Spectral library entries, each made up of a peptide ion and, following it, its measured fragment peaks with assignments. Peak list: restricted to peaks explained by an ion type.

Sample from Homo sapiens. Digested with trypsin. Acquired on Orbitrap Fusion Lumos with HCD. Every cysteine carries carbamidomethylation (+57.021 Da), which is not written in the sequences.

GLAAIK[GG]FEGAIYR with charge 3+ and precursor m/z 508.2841
143.117=1.00 = a2
171.112=0.41 = b2
175.119=0.22 = y1
242.150=0.21 = b3
313.184=0.08 = b4
321.158=0.09 = y2-NH3
338.182=0.13 = y2
427.267=0.11 = internal AIK[GG]
451.267=0.12 = y3
519.258=0.13 = internal K[GG]FE
522.306=0.08 = y4
549.294=0.45 = y8++
579.325=0.64 = y5
605.834=0.18 = y9++
708.368=0.48 = y6
855.437=0.92 = y7
1097.579=0.23 = y8
Match confidence: near certain, 99%